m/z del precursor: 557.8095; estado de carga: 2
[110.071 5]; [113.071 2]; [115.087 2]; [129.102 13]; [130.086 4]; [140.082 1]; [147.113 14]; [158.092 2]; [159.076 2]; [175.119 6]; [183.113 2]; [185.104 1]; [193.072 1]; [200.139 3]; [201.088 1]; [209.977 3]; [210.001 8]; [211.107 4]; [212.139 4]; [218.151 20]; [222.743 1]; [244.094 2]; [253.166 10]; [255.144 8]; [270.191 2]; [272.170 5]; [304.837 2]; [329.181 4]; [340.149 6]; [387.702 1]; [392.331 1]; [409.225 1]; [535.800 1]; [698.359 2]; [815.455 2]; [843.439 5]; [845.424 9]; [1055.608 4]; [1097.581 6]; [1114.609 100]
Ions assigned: 1114.609 precursor, 253.166 b2-NH3, 845.424 y7, 255.144 y2-NH3, 175.119 y1, 843.439 b7, 110.071 imm. H, 272.170 y2, 270.191 b2, 158.092 y1-NH3, 698.359 y6, 409.225 y3
Top hit: IRFTTSHPR (prob. 99%)
PTMs: none
Monoisotopic mass: 1113.6043 Da
Mass error: +0.1 ppm
Explained intensity: 56%
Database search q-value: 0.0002
Protein: tRNA-2-methylthio-N(6)-dimethylallyladenosine synthase (miaB, O31778)
Measured neutral mass: 1113.604 Da

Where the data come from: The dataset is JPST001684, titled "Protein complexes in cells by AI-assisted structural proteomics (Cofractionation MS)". Origin (species): Bacillus subtilis subsp. subtilis str. 168. The sample: strain: 168. Enzyme: trypsin. Which instrument? Q Exactive.